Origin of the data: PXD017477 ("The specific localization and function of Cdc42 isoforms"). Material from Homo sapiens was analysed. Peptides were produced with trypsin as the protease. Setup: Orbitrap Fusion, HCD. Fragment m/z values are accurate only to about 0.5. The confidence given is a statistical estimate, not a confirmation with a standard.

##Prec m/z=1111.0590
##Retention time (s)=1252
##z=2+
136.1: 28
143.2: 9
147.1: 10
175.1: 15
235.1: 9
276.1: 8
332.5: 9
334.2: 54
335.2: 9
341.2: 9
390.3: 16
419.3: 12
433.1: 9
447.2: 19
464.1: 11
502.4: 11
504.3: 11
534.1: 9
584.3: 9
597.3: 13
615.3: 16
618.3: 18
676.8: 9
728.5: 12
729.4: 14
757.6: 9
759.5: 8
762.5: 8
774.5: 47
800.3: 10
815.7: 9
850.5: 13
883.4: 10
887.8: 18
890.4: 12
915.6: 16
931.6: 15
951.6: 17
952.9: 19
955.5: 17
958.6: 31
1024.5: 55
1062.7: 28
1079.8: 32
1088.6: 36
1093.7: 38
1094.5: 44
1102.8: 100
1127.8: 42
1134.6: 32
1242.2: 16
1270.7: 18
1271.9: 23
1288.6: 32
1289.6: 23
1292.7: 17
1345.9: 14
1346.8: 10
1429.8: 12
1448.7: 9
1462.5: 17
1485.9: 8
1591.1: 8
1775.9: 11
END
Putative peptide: AVYISVQDKEGEKGVNNGGEK
Est. probability: 0.99
Mods: none; Elemental formula: C94H153N27O35; Error: +0.5 ppm; Share of listed intensity explained: 33%; Bonds covered: 10 of 20; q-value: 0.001; Protein's organism: Homo sapiens
Fragment matches: 136.1 = Y immonium, 143.2 = a2, 147.1 = y1, 276.1 = y2, 334.2 = b3, 390.3 = y4, 419.3 = a4, 447.2 = b4, 504.3 = y5, 534.1 = b5, 615.3 = b6-H2O, 618.3 = y6, 774.5 = y8, 1088.6 = y11, 1102.8 = precursor-NH3++, 1429.8 = b13-H2O